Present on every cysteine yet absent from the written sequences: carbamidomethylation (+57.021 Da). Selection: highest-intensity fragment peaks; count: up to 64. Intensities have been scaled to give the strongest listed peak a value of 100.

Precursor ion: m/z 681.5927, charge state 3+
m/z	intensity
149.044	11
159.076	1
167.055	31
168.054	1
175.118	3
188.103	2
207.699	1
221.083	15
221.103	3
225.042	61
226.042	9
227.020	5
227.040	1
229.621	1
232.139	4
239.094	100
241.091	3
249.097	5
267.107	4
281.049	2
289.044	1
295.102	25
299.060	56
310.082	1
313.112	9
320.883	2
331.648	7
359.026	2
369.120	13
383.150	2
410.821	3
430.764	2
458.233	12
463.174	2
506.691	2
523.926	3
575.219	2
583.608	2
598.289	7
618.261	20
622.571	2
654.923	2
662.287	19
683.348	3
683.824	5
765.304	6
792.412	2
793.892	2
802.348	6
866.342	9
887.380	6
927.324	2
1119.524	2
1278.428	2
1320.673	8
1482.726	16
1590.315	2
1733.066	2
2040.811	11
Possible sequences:
- AGEEGHEGCSYTM[Oxidation]CPEGR	0.90
Formula: C79H119N25O33S3; Monoisotopic mass: 2041.7564 Da; Share of listed intensity explained: 13%; Protein: Tensin-2 (TNS2, Q63HR2); Residues the ladder does not order: A1-C9, S10-Y11, P15-E16
Interpreted peaks: 175.118 is y1, 221.103 is y4-NH3++, 229.621 is y4++, 232.139 is y2, 383.150 is y6++, 458.233 is y4, 506.691 is y8-NH3++, 618.261 is y5, 765.304 is y6, 802.348 is y7-CH4SO, 866.342 is y7, 927.324 is b9

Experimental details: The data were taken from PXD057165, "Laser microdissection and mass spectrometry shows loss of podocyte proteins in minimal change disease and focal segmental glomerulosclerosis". Organism of origin: Homo sapiens. Observational proteomic study comparing podocyte proteins in laser-microdissected glomeruli from kidney biopsies of adults with minimal change disease and primary focal segmental glomerulosclerosis against membranous nephropathy (proteinuric control) and time-zero kidney transplant biopsies (nonproteinuric control). Each case was processed and analysed separately by label-free LC-MS/MS. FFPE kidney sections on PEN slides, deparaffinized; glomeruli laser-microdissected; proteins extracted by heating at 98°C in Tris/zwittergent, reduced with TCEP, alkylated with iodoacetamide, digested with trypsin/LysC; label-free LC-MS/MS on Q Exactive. Recorded for this sample: material: kidney glomeruli (laser-microdissected, FFPE biopsy); clinical group: control (time zero kidney transplant). Proteins were cut into peptides with trypsin. Instrument | Q Exactive.